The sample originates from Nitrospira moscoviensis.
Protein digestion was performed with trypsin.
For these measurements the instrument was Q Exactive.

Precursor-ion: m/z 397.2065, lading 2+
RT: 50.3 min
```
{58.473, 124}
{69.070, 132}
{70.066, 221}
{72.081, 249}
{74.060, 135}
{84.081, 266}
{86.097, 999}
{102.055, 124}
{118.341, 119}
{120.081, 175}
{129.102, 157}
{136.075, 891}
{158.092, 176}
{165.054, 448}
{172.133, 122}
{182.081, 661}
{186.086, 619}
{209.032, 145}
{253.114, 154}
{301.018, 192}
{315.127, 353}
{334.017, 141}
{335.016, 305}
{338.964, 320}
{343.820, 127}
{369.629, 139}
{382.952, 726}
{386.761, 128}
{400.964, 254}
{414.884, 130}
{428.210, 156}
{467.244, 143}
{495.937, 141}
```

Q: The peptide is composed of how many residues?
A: A total of 7 residues.

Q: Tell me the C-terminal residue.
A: Tyrosine (Y).

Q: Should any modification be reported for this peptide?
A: No reportable modification.

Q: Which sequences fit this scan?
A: NAEIIAY, 98%

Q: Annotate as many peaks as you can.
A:
  86.097 immonium L/I
  136.075 immonium Y
  182.081 y1
  186.086 b2
  315.127 b3
  158.092 a2
  428.210 b4
  253.114 y2
  102.055 immonium E

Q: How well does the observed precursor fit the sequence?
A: The error is -4.2 ppm relative to the theoretical m/z of 397.2082.

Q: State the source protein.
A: Putative Thiosulfate sulfurtransferase GlpE (NITMOv2_4164, A0A0K2GI61), residues 57 to 63.

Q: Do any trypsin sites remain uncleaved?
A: No missed sites.